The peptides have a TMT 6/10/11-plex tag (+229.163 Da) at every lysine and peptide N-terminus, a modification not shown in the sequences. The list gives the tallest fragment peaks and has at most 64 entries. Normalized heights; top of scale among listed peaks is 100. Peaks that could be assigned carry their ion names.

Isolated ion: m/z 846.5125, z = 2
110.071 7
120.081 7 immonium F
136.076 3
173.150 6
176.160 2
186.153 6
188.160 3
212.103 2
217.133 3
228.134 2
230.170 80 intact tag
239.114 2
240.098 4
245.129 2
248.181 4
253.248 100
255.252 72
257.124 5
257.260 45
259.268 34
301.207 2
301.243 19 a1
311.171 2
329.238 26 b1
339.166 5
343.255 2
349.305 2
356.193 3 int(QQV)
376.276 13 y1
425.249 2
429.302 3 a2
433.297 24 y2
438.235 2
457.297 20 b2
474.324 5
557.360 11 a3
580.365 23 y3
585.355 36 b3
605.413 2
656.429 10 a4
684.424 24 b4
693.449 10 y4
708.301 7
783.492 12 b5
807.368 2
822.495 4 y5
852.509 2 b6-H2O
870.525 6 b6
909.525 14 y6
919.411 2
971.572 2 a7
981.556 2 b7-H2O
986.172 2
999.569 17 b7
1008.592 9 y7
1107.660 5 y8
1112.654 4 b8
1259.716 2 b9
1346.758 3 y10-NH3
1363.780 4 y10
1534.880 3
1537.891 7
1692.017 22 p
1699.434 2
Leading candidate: VQQVVSEIFGK, almost certain
Modified residues: only the fixed ones; Error: +4.8 ppm; Intensity explained: 55%; Bonds covered: 10 of 10; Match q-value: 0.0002; Neutral mass: 1691.010 Da; Residues whose order the peaks leave open: none

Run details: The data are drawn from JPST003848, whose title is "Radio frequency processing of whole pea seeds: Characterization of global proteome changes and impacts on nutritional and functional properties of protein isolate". The material is from Lathyrus oleraceus subsp. oleraceus. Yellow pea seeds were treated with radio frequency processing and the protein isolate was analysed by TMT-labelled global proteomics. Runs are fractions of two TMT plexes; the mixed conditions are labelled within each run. Conditions of this sample: material: seed protein isolate. Enzyme: trypsin. Data acquired on Q Exactive.